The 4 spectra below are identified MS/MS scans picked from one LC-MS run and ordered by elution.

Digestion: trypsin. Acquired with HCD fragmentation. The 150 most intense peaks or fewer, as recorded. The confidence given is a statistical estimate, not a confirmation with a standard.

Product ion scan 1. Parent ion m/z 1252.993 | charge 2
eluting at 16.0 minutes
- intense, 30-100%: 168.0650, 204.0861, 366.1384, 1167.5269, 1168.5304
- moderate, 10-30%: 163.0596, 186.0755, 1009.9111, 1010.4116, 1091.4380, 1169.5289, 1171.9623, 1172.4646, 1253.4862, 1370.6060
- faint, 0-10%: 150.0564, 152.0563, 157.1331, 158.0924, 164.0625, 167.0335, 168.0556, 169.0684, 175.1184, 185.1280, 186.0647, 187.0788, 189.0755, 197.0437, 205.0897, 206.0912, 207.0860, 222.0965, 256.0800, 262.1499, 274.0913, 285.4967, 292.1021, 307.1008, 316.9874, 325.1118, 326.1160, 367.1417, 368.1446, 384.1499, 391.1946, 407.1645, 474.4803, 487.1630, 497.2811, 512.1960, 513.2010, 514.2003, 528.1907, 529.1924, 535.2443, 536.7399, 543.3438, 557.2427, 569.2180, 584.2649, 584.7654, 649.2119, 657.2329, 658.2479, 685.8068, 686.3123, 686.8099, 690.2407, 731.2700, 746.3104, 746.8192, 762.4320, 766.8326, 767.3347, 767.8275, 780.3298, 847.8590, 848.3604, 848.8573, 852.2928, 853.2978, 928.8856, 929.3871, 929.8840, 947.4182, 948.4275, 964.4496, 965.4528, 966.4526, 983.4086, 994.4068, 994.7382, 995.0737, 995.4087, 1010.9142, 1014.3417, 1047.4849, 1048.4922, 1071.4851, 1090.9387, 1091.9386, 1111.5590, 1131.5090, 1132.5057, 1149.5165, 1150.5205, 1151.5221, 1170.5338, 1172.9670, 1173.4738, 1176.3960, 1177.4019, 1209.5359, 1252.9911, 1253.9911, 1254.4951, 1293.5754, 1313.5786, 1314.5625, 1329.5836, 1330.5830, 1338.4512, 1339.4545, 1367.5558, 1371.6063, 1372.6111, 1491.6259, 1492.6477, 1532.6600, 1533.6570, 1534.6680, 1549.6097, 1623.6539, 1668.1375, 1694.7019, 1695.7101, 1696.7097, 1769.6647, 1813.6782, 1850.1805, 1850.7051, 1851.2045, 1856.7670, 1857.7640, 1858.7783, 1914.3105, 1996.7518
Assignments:
ion	m/z
a_2	157.1331
HexNAc-2H2O oxonium	168.0650
HexNAc-2H2O oxonium iso1	169.0684
y_1	175.1184
b_2	185.1280
HexNAc-H2O oxonium	186.0755
HexNAc-H2O oxonium iso1	187.0788
HexNAc oxonium	204.0861
HexNAc oxonium iso1	205.0897
HexNAc oxonium iso2	206.0912
y_2	262.1499
HexHexNAc oxonium	366.1384
HexHexNAc oxonium iso1	367.1417
HexHexNAc oxonium iso2	368.1446
Hex2HexNAc oxonium	528.1907
Hex2HexNAc oxonium iso1	529.1924
y_5	535.2443
Y1++	584.2649
Y1++ iso1	584.7654
Y2++	685.8068
Y2++ iso1	686.3123
Y2++ iso2	686.8099
Y3++	766.8326
Y3++ iso1	767.3347
Y4++	847.8590
Y4++ iso1	848.3604
Y4++ iso2	848.8573
Y5++	928.8856
Y5++ iso1	929.3871
Y5++ iso2	929.8840
Y0	964.4496
Y0 iso1	965.4528
Y0 iso2	966.4526
Y1	1167.5269
Y1 iso1	1168.5304
Y1 iso2	1169.5289
Y1 iso3	1170.5338
precursor++	1252.9911
precursor++ iso1	1253.4862
precursor++ iso2	1253.9911
precursor++ iso3	1254.4951
Y2	1370.6060
Y2 iso1	1371.6063
Y2 iso2	1372.6111
Y3	1532.6600
Y3 iso1	1533.6570
Y3 iso2	1534.6680
Y4	1694.7019
Y4 iso1	1695.7101
Y4 iso2	1696.7097
Y5	1856.7670
Y5 iso1	1857.7640
Y5 iso2	1858.7783
Rank 1: ALMNGSESR carrying about 1541 Da of N-glycan of unsettled composition
How sure: very likely

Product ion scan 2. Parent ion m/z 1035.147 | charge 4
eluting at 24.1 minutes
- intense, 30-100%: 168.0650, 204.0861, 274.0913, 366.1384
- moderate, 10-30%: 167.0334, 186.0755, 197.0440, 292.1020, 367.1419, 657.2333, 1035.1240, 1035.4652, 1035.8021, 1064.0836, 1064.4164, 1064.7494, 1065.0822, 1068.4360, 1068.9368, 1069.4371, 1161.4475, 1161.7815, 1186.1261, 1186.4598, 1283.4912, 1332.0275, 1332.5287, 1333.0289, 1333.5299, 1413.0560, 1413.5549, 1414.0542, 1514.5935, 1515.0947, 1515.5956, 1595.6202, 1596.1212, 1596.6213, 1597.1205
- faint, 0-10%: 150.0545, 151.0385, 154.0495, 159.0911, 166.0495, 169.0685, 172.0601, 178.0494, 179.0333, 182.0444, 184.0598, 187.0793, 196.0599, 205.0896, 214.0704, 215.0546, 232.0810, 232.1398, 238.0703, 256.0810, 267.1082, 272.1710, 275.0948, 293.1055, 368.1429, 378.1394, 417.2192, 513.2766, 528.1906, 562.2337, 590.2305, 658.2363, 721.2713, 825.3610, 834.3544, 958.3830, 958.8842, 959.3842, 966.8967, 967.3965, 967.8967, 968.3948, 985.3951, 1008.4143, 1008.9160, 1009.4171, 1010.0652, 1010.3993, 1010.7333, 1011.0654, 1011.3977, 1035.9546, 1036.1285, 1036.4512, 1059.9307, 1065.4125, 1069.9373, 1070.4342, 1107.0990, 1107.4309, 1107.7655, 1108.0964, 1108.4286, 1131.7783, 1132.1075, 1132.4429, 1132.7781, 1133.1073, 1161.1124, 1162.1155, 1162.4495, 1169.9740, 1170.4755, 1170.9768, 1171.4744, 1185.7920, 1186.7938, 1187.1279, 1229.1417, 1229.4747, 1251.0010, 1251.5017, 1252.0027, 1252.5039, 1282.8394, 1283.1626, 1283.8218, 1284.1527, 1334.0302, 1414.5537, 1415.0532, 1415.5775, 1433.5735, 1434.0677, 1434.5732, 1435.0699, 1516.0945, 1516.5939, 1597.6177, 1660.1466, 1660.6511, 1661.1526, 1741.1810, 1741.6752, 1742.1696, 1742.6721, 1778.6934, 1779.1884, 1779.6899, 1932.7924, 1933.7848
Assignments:
ion	m/z
HexNAc-2H2O oxonium	168.0650
HexNAc-2H2O oxonium iso1	169.0685
HexNAc-H2O oxonium	186.0755
HexNAc-H2O oxonium iso1	187.0793
HexNAc oxonium	204.0861
HexNAc oxonium iso1	205.0896
y_2	232.1398
b_2	267.1082
NeuAc-H2O oxonium	274.0913
NeuAc-H2O oxonium iso1	275.0948
NeuAc oxonium	292.1020
NeuAc oxonium iso1	293.1055
HexHexNAc oxonium	366.1384
HexHexNAc oxonium iso1	367.1419
HexHexNAc oxonium iso2	368.1429
b_3-H2O	378.1394
y_4	417.2192
Hex2HexNAc oxonium	528.1906
a_5	562.2337
b_5	590.2305
HexHexNAcNeuAc oxonium	657.2333
HexHexNAcNeuAc oxonium iso1	658.2363
b_6	721.2713
y_7	825.3610
b_7	834.3544
Y0++	966.8967
Y0++ iso1	967.3965
Y0++ iso2	967.8967
Y0++ iso3	968.3948
y_8	985.3951
Y1++	1068.4360
Y1++ iso1	1068.9368
Y1++ iso2	1069.4371
Y1++ iso3	1069.9373
Y2++	1169.9740
Y2++ iso1	1170.4755
Y2++ iso2	1170.9768
Y2++ iso3	1171.4744
Y3++	1251.0010
Y3++ iso1	1251.5017
Y3++ iso2	1252.0027
Y3++ iso3	1252.5039
Y4++	1332.0275
Y4++ iso1	1332.5287
Y4++ iso2	1333.0289
Y4++ iso3	1333.5299
Y5++	1413.0560
Y5++ iso1	1413.5549
Y5++ iso2	1414.0542
Y5++ iso3	1414.5537
Y0	1932.7924
Y0 iso1	1933.7848
Rank 1: HEEGHMLN[Glycan:HexNAc4Hex5NeuAc2]C[Carbamidomethyl]TC[Carbamidomethyl]FGQGR
How sure: very likely

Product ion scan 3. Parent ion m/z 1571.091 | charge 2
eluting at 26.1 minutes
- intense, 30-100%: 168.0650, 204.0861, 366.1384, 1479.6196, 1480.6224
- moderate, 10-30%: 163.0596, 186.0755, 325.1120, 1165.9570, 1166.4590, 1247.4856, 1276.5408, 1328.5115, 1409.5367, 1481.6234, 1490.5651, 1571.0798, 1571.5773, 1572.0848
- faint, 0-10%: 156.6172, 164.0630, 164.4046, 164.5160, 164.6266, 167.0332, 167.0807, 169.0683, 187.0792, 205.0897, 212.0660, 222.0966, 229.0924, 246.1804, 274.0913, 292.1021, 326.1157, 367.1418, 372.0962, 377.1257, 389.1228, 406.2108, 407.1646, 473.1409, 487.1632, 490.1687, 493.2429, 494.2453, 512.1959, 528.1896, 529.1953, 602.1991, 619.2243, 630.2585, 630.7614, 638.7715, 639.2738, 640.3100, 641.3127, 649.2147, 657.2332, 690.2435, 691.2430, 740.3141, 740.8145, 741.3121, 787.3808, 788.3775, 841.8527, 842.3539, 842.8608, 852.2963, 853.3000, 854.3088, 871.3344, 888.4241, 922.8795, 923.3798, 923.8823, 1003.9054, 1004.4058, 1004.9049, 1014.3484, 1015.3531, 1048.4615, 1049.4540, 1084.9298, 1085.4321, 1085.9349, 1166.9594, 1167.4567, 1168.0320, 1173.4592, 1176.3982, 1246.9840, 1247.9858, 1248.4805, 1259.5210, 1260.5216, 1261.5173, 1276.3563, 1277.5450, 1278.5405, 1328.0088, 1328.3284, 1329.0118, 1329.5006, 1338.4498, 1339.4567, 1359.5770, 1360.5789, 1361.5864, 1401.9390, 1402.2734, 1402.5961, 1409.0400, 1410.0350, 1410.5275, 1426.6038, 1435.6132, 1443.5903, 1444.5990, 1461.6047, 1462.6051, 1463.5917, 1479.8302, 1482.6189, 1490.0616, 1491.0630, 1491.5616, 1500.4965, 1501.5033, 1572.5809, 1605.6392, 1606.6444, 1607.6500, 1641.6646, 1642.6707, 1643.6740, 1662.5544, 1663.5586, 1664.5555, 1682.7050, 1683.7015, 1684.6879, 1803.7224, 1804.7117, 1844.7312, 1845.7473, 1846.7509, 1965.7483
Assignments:
ion	m/z
HexNAc-2H2O oxonium	168.0650
HexNAc-2H2O oxonium iso1	169.0683
HexNAc-H2O oxonium	186.0755
HexNAc-H2O oxonium iso1	187.0792
HexNAc oxonium	204.0861
HexNAc oxonium iso1	205.0897
b_2-NH3	212.0660
b_2	229.0924
HexHexNAc oxonium	366.1384
HexHexNAc oxonium iso1	367.1418
b_3	389.1228
y_3	406.2108
y_4	493.2429
y_4 iso1	494.2453
Hex2HexNAc oxonium	528.1896
Hex2HexNAc oxonium iso1	529.1953
Y0++	638.7715
Y0++ iso1	639.2738
y_5	640.3100
y_5 iso1	641.3127
Y1++	740.3141
Y1++ iso1	740.8145
Y1++ iso2	741.3121
y_6	787.3808
y_6 iso1	788.3775
Y2++	841.8527
Y2++ iso1	842.3539
Y2++ iso2	842.8608
y_7	888.4241
Y3++	922.8795
Y3++ iso1	923.3798
Y3++ iso2	923.8823
Y4++	1003.9054
Y4++ iso1	1004.4058
Y4++ iso2	1004.9049
b_8-NH3	1014.3484
b_8-NH3 iso1	1015.3531
y_8	1048.4615
Y5++	1084.9298
Y5++ iso1	1085.4321
Y5++ iso2	1085.9349
Y0	1276.5408
Y0 iso1	1277.5450
Y0 iso2	1278.5405
Y1	1479.6196
Y1 iso1	1480.6224
Y1 iso2	1481.6234
Y1 iso3	1482.6189
precursor++	1571.0798
precursor++ iso1	1571.5773
precursor++ iso2	1572.0848
precursor++ iso3	1572.5809
Y2	1682.7050
Y2 iso1	1683.7015
Rank 1: NNC[Carbamidomethyl]TFFSC[Carbamidomethyl]VK plus an N-glycan near 1865 Da; its composition is open
How sure: very likely

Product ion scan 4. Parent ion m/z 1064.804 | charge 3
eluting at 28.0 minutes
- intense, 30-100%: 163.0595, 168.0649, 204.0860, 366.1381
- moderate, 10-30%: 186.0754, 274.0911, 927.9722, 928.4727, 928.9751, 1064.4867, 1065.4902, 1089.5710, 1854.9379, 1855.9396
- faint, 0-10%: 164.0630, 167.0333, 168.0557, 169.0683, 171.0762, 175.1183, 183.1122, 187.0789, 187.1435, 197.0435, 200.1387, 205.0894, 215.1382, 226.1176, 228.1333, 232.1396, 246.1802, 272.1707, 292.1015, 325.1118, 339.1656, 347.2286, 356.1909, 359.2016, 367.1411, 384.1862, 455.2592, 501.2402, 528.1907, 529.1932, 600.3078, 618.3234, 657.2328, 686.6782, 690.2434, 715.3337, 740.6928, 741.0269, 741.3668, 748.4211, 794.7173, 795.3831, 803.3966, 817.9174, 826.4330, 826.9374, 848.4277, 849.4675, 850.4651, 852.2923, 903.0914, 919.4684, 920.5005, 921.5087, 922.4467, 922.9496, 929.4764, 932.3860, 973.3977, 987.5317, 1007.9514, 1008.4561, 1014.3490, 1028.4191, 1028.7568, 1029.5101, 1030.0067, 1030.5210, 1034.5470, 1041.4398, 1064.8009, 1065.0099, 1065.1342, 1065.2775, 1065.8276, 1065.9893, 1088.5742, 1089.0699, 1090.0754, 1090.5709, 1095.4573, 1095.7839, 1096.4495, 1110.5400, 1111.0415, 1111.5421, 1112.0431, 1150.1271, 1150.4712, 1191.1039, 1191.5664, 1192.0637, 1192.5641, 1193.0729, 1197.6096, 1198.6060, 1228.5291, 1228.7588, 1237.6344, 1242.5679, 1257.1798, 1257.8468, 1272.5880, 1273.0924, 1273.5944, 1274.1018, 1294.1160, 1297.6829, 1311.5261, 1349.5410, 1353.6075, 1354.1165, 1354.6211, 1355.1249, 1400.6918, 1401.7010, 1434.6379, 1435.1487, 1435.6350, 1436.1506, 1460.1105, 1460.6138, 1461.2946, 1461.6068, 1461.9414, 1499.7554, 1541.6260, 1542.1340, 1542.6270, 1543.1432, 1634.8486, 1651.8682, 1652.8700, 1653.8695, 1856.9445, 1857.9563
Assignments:
ion	m/z
HexNAc-2H2O oxonium	168.0649
HexNAc-2H2O oxonium iso1	169.0683
HexNAc-H2O oxonium	186.0754
HexNAc-H2O oxonium iso1	187.0789
int. LT-CO	187.1435
a_2	200.1387
HexNAc oxonium	204.0860
HexNAc oxonium iso1	205.0894
int. LT	215.1382
b_2	228.1333
y_2	246.1802
b_3-NH3	339.1656
y_3	347.2286
b_3	356.1909
HexHexNAc oxonium	366.1381
HexHexNAc oxonium iso1	367.1411
b_4	455.2592
Hex2HexNAc oxonium	528.1907
Hex2HexNAc oxonium iso1	529.1932
b_5-H2O	600.3078
b_5	618.3234
Y2+++	686.6782
b_6-NH3	715.3337
Y3+++	740.6928
Y3+++ iso1	741.0269
Y3+++ iso2	741.3668
y_7	748.4211
Y4+++	794.7173
b_7	803.3966
Y0++	826.4330
Y0++ iso1	826.9374
y_8	849.4675
y_8 iso1	850.4651
y_9	920.5005
y_9 iso1	921.5087
Y1++	927.9722
Y1++ iso1	928.4727
Y1++ iso2	928.9751
Y1++ iso3	929.4764
Y2++	1029.5101
Y2++ iso1	1030.0067
y_10	1034.5470
precursor+++	1064.8009
precursor+++ iso1	1065.1342
Y3++	1110.5400
Y3++ iso1	1111.0415
Y3++ iso2	1111.5421
Y3++ iso3	1112.0431
Y4++	1191.5664
Y4++ iso1	1192.0637
Y4++ iso2	1192.5641
Y4++ iso3	1193.0729
y_11	1197.6096
y_11 iso1	1198.6060
Y5++	1272.5880
Y5++ iso1	1273.0924
Y5++ iso2	1273.5944
Y5++ iso3	1274.1018
Y0	1651.8682
Y0 iso1	1652.8700
Y0 iso2	1653.8695
Y1	1854.9379
Y1 iso1	1855.9396
Y1 iso2	1856.9445
Y1 iso3	1857.9563
Rank 1: NLQVYNATSNSLTVK, glycosylated (about 1541 Da of glycan, composition uncertain)
How sure: very likely